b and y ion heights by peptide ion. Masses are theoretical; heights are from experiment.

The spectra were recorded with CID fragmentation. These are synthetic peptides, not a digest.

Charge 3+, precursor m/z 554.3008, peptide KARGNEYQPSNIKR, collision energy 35
[
175.119 / 0.028 <y1>
178.624 / 0.001 <b3++>
200.139 / 0.002 <b2>
207.135 / 0.001 <b4++>
264.156 / 0.002 <b5++>
265.674 / 0.006 <y4++>
303.214 / 0.014 <y2>
309.190 / 0.007 <y5++>
328.677 / 0.019 <b6++>
356.240 / 0.012 <b3>
357.716 / 0.245 <y6++>
410.209 / 0.142 <b7++>
413.262 / 0.097 <b4>
416.298 / 0.021 <y3>
421.746 / 0.009 <y7++>
474.238 / 0.354 <b8++>
503.277 / 0.060 <y8++>
522.765 / 0.037 <b9++>
527.305 / 0.027 <b5>
530.341 / 0.065 <y4>
566.281 / 0.008 <b10++>
617.373 / 0.070 <y5>
623.302 / 0.020 <b11++>
653.331 / 0.010 <y11++>
656.347 / 0.086 <b6>
679.844 / 0.030 <b12++>
714.426 / 1.000 <y6>
731.381 / 0.010 <y12++>
743.892 / 0.096 <b13++>
819.411 / 0.080 <b7>
842.484 / 0.060 <y7>
947.469 / 0.117 <b8>
1005.548 / 0.004 <y8>
1044.522 / 0.001 <b9>
1131.554 / 0.001 <b10>
1245.597 / 0.001 <b11>
1305.655 / 0.001 <y11>
1358.681 / 0.001 <b12>
]

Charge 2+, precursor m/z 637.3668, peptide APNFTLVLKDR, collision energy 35
[
283.140 / 0.037 <b3>
290.146 / 0.082 <y2>
418.241 / 0.187 <y3>
422.766 / 0.030 <y7++>
430.208 / 0.086 <b4>
492.797 / 0.006 <b9++>
496.300 / 0.128 <y8++>
531.256 / 0.445 <b5>
531.325 / 0.445 <y4>
553.322 / 0.409 <y9++>
601.848 / 1.000 <y10++>
630.393 / 0.439 <y5>
644.340 / 0.031 <b6>
743.409 / 0.483 <b7>
743.477 / 0.483 <y6>
844.525 / 0.676 <y7>
856.493 / 0.064 <b8>
984.588 / 0.022 <b9>
991.594 / 0.277 <y8>
1099.615 / 0.196 <b10>
1105.636 / 0.213 <y9>
1202.689 / 0.007 <y10>
]

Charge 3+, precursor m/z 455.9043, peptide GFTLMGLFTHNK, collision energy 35
[
131.081 / 0.001 <y2++>
147.113 / 0.001 <y1>
199.611 / 0.001 <y3++>
205.097 / 0.079 <b2>
250.135 / 0.011 <y4++>
261.156 / 0.027 <y2>
306.145 / 0.027 <b3>
323.669 / 0.042 <y5++>
380.211 / 0.003 <y6++>
398.215 / 0.017 <y3>
408.722 / 0.055 <y7++>
419.229 / 0.008 <b4>
474.242 / 0.172 <y8++>
499.262 / 0.047 <y4>
530.784 / 0.205 <y9++>
550.269 / 0.010 <b5>
581.308 / 1.000 <y10++>
607.291 / 0.001 <b6>
610.300 / 0.017 <b11++>
646.331 / 0.026 <y5>
654.842 / 0.001 <y11++>
720.375 / 0.001 <b7>
816.436 / 0.003 <y7>
867.443 / 0.001 <b8>
947.477 / 0.001 <y8>
968.491 / 0.001 <b9>
1060.561 / 0.001 <y9>
]

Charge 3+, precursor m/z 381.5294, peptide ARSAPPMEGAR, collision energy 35
[
114.576 / 0.001 <b2++>
152.092 / 0.001 <y3++>
158.092 / 0.005 <b3++>
175.119 / 0.034 <y1>
193.611 / 0.005 <b4++>
216.614 / 0.049 <y4++>
228.146 / 0.041 <b2>
242.137 / 0.340 <b5++>
246.156 / 0.032 <y2>
282.134 / 0.022 <y5++>
290.664 / 1.000 <b6++>
303.178 / 0.381 <y3>
315.178 / 0.017 <b3>
330.660 / 0.094 <y6++>
356.184 / 0.565 <b7++>
386.215 / 0.159 <b4>
420.705 / 0.645 <b8++>
432.220 / 0.757 <y4>
449.216 / 0.062 <b9++>
458.221 / 0.031 <y9++>
483.267 / 0.098 <b5>
536.272 / 0.021 <y10++>
563.261 / 0.248 <y5>
580.320 / 0.004 <b6>
660.313 / 0.137 <y6>
711.361 / 0.065 <b7>
757.366 / 0.002 <y7>
828.403 / 0.001 <y8>
840.403 / 0.001 <b8>
]